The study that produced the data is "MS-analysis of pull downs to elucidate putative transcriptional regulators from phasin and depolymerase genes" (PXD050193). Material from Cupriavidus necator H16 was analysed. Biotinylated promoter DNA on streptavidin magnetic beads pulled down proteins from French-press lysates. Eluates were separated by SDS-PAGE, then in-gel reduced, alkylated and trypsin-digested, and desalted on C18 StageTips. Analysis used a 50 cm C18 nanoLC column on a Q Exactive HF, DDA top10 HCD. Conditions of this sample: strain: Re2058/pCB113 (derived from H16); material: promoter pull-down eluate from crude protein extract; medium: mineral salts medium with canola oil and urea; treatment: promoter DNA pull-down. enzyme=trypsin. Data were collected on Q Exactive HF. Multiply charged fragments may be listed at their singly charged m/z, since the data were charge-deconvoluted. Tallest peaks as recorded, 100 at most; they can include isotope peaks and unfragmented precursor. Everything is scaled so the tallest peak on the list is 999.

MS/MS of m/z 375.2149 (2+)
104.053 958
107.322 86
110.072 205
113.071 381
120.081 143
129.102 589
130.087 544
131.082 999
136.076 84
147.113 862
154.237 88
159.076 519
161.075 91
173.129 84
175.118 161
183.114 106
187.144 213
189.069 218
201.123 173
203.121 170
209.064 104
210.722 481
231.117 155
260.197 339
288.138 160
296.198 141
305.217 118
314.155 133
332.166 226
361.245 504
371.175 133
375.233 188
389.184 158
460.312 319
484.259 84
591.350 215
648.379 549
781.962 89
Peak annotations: [(147.11, "y1 +K"), (260.20, "y2 +L"), (361.25, "y3 +T"), (460.31, "y4 +V"), (591.35, "y5 +M"), (648.38, "y6 +G"), (159.08, "b2 +TG"), (389.18, "b4 +MV"), (129.10, "y1-H2O"), (130.09, "y1-NH3"), (371.18, "b4-H2O"), (131.08, "a2"), (161.08, "int GM-CO"), (173.13, "int VT-CO"), (183.11, "int VT-H2O"), (189.07, "int GM"), (201.12, "int VT"), (203.12, "int MV-CO"), (231.12, "int MV"), (288.14, "int GMV"), (314.16, "int MVT-H2O"), (332.17, "int MVT"), (104.05, "immonium M")]
Possible sequences:
1. TGMVTLK (confident)
Molecular formula: C32H60N8O10S
Precursor error: -0.1 ppm
Matched intensity: 76%
Cleavages seen: 6 of 6
From protein: DUF5666 domain-containing protein (H16_A2157, Q0K9R7)
Position in protein: 145-151
Organism: Cupriavidus necator
Observed mass: 748.415 Da
Order not shown by the fragments: none